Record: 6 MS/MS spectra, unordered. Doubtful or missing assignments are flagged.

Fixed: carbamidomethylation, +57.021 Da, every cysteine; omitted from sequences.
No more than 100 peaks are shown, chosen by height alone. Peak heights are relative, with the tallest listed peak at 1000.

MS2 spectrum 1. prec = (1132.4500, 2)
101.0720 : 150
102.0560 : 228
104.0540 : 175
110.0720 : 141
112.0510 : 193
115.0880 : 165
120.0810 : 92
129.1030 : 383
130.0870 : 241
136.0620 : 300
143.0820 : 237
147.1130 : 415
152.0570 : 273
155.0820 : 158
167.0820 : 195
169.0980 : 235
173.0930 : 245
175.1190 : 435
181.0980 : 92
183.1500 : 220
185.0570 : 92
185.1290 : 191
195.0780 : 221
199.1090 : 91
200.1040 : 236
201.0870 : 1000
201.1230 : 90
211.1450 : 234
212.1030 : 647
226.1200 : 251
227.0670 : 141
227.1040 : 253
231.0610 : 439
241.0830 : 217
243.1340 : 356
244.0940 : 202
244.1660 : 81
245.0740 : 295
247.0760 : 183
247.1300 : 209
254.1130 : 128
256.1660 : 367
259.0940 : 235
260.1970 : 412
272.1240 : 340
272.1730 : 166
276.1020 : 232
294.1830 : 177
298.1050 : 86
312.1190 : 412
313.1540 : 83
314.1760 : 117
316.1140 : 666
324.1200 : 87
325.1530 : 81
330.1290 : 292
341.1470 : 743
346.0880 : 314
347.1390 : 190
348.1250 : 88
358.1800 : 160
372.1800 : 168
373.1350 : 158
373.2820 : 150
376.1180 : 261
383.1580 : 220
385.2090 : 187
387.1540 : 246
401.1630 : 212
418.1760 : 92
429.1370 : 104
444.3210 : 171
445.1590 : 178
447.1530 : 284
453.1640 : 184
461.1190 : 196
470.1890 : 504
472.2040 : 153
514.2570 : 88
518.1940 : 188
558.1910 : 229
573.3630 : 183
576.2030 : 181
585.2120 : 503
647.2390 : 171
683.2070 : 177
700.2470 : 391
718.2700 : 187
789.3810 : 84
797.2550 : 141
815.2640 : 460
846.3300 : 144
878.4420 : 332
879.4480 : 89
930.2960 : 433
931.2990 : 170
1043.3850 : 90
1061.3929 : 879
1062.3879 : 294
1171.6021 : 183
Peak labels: y2 +DL = 247.1300, y9 = 1061.3929, b2 +AE = 201.0870, b4 +MD = 447.1530, b5 +E = 576.2030, b6 +A = 647.2390, b7 +A = 718.2700, b8 +Q = 846.3300, y9-H2O = 1043.3850, b4-H2O = 429.1370, b5-H2O = 558.1910, b7-H2O = 700.2470, a2 = 173.0930, Q immonium = 101.0720, E immonium = 102.0560, M immonium = 104.0540, y9 isotope = 1062.3879
Best match: AEMDEAAQM[Oxidation]PLPNEEDDDDL (0.90)
Theoretical neutral mass: 2262.8780 Da
Mass error: +3.3 ppm
Share of listed intensity explained: 20%
Source protein: GTP-binding nuclear protein GSP1/Ran (ran, Q7RVL0)
Precursor neutral mass: 2262.885 Da
Stretches of unproven order: A1-E2, M3-D4, M9-L11, P12-D18, D19-L20

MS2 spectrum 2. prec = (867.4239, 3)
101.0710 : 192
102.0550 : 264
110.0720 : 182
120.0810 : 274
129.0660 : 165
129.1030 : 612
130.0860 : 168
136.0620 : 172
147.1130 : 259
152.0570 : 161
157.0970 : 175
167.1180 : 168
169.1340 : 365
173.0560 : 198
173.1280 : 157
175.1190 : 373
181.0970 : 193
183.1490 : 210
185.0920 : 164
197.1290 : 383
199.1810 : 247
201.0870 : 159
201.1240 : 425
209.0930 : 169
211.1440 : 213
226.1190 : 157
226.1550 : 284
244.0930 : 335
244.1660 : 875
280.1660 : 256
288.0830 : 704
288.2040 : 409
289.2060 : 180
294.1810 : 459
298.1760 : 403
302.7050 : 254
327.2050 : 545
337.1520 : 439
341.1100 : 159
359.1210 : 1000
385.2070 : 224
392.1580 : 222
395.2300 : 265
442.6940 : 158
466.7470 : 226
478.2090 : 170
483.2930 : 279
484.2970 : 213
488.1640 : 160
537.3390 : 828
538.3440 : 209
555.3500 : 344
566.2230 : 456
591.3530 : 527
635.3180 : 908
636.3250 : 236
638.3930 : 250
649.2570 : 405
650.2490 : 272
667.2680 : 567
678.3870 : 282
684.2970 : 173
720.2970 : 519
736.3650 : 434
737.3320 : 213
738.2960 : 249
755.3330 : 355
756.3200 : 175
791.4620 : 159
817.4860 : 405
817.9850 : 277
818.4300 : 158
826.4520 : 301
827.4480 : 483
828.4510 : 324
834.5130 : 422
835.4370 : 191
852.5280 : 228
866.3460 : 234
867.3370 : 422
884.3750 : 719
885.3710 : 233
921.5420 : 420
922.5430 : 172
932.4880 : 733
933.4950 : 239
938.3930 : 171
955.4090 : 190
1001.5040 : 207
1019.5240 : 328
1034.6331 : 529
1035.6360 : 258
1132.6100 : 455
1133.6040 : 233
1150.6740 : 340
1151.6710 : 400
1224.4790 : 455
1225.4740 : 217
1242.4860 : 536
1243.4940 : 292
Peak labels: y1 +K = 147.1130, y2 +P = 244.1660, y5 +PLT[Phospho] = 635.3180, y6 +T = 736.3650, y7 +V = 835.4370, y8 +P = 932.4880, y8++ = 466.7470, y9 +S = 1019.5240, y10 +I = 1132.6100, b2 +QP = 226.1190, b6 = 684.2970, b7 +A = 755.3330, b8 +E = 884.3750, b9 +A = 955.4090, b12 +GDD = 1242.4860, y1-H2O = 129.1030, y1-NH3 = 130.0860, y2-H2O = 226.1550, y3-H3PO4 = 327.2050, y5-H3PO4 = 537.3390, y6-H3PO4 = 638.3930, y8-H3PO4 = 834.5130, y9-H3PO4 = 921.5420, y9-H2O = 1001.5040, y10-H3PO4 = 1034.6331, b2-NH3 = 209.0930, b3-NH3 = 337.1520, b5-NH3 = 566.2230, b6-NH3 = 667.2680, b9-NH3 = 938.3930, b12-H2O = 1224.4790, a1 = 101.0710, int(AG) = 129.0660, int(SP-CO) = 157.0970, int(PV-CO) = 169.1340, int(GD) = 173.0560, int(IS-CO) = 173.1280, int(PL-CO) = 183.1490, int(SP) = 185.0920, int(PV) = 197.1290, int(AE) = 201.0870, int(IS) = 201.1240, int(PL) = 211.1440, int(AGD) = 244.0930, int(ISP-H2O) = 280.1660, int(GDD) = 288.0830, int(ISP) = 298.1760, int(AGDD) = 359.1210, int(SPVT) = 385.2070, int(PLT[Phospho]) = 392.1580, int(PVTP) = 395.2300, E immonium = 102.0550, y5-H3PO4 isotope = 538.3440, y5 isotope = 636.3250, b8 isotope = 885.3710, y9-H3PO4 isotope = 922.5430, y8 isotope = 933.4950, y10-H3PO4 isotope = 1035.6360, y10 isotope = 1133.6040, b12-H2O isotope = 1225.4740, b12 isotope = 1243.4940
Best match: QPQNDTAEAGDDLIISPVTPLT[Phospho]PK (0.99)
Theoretical neutral mass: 2599.2418 Da
Mass error: +3.1 ppm
Share of listed intensity explained: 66%
Source protein: Uncharacterized protein (NCU07192, Q1K5V2)
Precursor neutral mass: 2599.250 Da
Stretches of unproven order: Q1-P2, Q3-T6, G10-D12, P20-T22

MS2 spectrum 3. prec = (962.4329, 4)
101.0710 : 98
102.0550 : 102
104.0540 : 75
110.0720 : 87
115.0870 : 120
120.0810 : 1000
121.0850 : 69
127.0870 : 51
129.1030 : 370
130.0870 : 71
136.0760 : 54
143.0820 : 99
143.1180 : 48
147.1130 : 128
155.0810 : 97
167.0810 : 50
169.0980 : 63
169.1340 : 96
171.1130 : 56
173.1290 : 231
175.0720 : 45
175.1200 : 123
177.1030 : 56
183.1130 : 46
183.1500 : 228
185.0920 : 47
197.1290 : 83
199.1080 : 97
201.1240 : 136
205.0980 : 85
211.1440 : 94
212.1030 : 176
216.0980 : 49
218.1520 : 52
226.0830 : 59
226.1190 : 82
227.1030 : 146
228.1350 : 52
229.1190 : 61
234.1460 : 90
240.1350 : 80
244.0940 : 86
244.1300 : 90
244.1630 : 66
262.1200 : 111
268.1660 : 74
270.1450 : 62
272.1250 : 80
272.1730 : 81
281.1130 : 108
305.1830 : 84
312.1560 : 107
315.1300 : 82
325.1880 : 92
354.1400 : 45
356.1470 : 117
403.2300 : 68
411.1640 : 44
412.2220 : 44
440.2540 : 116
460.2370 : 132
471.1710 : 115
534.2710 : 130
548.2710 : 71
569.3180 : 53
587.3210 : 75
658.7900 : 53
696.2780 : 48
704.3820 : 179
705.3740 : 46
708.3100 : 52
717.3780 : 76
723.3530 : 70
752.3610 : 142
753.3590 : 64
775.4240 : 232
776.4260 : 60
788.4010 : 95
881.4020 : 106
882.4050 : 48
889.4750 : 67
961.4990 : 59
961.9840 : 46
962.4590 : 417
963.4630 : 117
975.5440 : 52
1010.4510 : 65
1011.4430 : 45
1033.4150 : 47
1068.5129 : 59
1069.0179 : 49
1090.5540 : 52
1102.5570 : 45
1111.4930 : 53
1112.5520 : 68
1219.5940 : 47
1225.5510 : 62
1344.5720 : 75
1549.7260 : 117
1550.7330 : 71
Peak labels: y1 +K = 147.1130, y2 +S = 234.1460, y3 +A = 305.1830, y5 +NE = 548.2710, y7 +GF = 752.3610, y8 +E = 881.4020, y9 +E = 1010.4510, y10 +T = 1111.4930, y11 +N = 1225.5510, y14 +PNL = 1549.7260, y19++ = 1068.5129, b2 +SS = 175.0720, y1-H2O = 129.1030, y1-NH3 = 130.0870, b3-H2O = 244.0940, b4-H2O = 315.1300, int(GGP) = 212.1030, int(SAG) = 216.0980, int(LGG) = 228.1350, int(FGG) = 262.1200, int(GPL) = 268.1660, int(PVD) = 312.1560, int(PNL) = 325.1880, int(PVDK) = 440.2540, int(PVDKF) = 587.3210, Q immonium = 101.0710, E immonium = 102.0550, F immonium = 120.0810, F immonium isotope = 121.0850, y7 isotope = 753.3590, y8 isotope = 882.4050, y19++ isotope = 1069.0179, y14 isotope = 1550.7330
Best match: SSSAGGGGGNVQFGGPLGGS[Phospho]PVDKFPNLNTEEGFNEASK (0.60); else SSS[Phospho]AGGGGGNVQFGGPLGGSPVDKFPNLNTEEGFNEASK (0.25); else something unlisted (0.15)
Localization is not certain.
Precursor neutral mass: 3845.702 Da

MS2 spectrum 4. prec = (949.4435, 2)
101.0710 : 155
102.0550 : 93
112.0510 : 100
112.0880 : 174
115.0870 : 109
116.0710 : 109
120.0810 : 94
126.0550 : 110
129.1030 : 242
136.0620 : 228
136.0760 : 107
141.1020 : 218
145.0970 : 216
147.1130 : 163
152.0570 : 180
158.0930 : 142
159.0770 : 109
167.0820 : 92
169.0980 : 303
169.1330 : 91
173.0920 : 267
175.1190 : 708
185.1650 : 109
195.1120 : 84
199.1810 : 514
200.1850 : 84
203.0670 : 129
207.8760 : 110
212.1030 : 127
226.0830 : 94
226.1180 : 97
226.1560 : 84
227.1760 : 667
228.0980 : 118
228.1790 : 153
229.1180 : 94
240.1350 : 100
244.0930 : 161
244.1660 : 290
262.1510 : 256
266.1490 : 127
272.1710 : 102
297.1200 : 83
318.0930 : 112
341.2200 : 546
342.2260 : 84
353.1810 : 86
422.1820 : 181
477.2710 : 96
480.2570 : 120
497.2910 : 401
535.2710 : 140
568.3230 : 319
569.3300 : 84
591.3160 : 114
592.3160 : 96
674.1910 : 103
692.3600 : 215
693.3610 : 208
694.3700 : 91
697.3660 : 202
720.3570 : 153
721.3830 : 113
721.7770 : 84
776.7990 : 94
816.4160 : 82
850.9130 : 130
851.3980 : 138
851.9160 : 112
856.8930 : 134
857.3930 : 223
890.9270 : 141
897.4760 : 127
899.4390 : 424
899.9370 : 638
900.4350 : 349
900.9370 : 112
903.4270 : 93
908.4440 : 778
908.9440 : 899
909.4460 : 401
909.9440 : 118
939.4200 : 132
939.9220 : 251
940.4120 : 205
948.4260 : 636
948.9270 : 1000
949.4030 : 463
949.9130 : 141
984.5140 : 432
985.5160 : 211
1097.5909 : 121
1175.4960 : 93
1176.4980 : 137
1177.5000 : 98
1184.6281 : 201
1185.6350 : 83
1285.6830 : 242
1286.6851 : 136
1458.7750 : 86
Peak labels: y1 +R = 175.1190, y5 = 497.2910, y6 +A = 568.3230, y7 +E = 697.3660, y9 +SI = 897.4760, y10 +S = 984.5140, y11 +I = 1097.5909, y12 +S = 1184.6281, y13 +T = 1285.6830, b2 +AS = 159.0770, y1-NH3 = 158.0930, y5-NH3 = 480.2570, b3-H2O = 228.0980, b9-H3PO4 = 816.4160, int(APG) = 226.1180, E immonium = 102.0550, R-NH3 immonium = 112.0880, y6 isotope = 569.3300, y10 isotope = 985.5160, y12 isotope = 1185.6350, y13 isotope = 1286.6851
Best match: ASSSS[Phospho]ITSISSIEAPGPAR (0.35); else ASS[Phospho]SSITSISSIEAPGPAR (0.25); else ASSS[Phospho]SITSISSIEAPGPAR (0.25)
Localization is not certain.
Source protein: GARP complex component (NCU01172, Q1K861)
Precursor neutral mass: 1896.872 Da

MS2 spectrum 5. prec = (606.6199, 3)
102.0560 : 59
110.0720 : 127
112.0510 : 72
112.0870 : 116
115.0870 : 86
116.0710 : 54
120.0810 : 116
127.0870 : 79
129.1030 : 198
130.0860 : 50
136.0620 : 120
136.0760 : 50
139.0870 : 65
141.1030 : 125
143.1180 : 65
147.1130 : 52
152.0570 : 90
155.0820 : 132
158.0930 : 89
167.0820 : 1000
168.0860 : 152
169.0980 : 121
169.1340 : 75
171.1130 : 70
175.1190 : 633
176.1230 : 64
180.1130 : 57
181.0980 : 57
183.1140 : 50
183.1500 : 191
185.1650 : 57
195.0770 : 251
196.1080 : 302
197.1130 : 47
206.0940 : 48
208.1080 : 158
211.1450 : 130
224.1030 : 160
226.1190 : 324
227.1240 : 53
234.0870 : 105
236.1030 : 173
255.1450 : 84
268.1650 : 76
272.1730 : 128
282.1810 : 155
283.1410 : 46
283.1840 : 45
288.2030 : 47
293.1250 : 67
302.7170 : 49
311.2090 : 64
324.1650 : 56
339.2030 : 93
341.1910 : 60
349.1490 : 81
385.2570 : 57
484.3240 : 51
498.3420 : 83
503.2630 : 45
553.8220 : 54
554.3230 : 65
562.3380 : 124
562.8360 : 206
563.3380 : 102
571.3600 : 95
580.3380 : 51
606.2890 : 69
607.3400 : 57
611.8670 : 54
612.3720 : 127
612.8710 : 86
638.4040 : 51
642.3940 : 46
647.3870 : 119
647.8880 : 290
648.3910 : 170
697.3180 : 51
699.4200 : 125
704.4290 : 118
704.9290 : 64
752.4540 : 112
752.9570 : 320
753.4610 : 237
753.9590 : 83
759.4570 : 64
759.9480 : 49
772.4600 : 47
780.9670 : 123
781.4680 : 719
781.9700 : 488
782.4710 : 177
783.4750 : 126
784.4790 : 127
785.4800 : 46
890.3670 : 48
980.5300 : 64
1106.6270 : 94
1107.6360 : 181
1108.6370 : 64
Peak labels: y1 +R = 175.1190, y2 +P = 272.1730, y3 +I = 385.2570, y4 +V = 484.3240, y5 +S = 571.3600, y6 +A = 642.3940, y7 +G = 699.4200, y1-NH3 = 158.0930, y2-NH3 = 255.1450, y5-NH3 = 554.3230, a1 = 102.0560, H immonium = 110.0720, R-NH3 immonium = 112.0870, y1 isotope = 176.1230
Best match: ESEVS[Phospho]HDAALGASVIPR (0.50); else ES[Phospho]EVSHDAALGASVIPR (0.40)
Localization is not certain.
Source protein: AMP-activated protein kinase glycogen-binding domain-containing protein (NCU06247, Q7SBR0)
Precursor neutral mass: 1816.838 Da

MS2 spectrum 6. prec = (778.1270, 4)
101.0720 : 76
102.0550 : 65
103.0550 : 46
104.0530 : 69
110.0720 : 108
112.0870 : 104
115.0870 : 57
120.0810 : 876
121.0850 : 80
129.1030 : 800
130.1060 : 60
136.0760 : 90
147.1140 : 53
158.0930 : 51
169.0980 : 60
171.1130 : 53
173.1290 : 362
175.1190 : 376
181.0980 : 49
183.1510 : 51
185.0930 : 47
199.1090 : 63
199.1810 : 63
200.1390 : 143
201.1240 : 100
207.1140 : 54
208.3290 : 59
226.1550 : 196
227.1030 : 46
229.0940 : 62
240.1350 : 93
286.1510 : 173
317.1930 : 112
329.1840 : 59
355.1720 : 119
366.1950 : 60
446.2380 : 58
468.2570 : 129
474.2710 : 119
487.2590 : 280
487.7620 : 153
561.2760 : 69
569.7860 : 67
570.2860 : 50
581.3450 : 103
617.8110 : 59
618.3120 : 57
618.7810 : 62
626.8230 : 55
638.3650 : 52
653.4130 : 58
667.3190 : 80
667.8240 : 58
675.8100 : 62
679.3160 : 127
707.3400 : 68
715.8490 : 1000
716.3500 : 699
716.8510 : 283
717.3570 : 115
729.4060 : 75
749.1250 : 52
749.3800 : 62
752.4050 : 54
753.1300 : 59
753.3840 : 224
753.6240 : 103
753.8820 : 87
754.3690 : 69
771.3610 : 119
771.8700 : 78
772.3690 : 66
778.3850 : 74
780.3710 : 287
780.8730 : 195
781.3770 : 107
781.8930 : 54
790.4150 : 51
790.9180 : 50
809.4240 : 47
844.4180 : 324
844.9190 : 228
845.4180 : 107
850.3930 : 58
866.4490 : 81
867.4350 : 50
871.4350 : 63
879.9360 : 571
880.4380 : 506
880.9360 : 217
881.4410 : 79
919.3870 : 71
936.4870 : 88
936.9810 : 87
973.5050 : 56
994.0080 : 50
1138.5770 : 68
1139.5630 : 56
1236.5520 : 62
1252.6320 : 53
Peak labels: y1 +R = 175.1190, y4 +PTT = 474.2710, y13++ = 675.8100, b2 +KP = 226.1550, b4 +NQ = 468.2570, b8 = 866.4490, y1-NH3 = 158.0930, y13-H3PO4 = 1252.6320, y13-H3PO4++ = 626.8230, Q immonium = 101.0720, M immonium = 104.0530, R-NH3 immonium = 112.0870, F immonium = 120.0810, F immonium isotope = 121.0850
Best match: KPNQNGNIMSFFGVPKPGGPLNSSS[Phospho]PTTR (0.20); else KPNQNGNIMSFFGVPKPGGPLNS[Phospho]SSPTTR (0.15); else KPNQNGNIMSFFGVPKPGGPLNSS[Phospho]SPTTR (0.15); else KPNQNGNIMS[Phospho]FFGVPKPGGPLNSSSPTTR (0.10); else something unlisted (0.40)
Localization is not certain.
Precursor neutral mass: 3108.479 Da

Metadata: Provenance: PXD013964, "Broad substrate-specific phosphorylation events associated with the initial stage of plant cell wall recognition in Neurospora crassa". Taxonomy: Neurospora crassa. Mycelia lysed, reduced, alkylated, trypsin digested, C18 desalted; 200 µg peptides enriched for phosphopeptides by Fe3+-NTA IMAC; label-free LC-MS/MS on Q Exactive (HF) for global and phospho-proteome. Proteins were subjected to digestion with trypsin.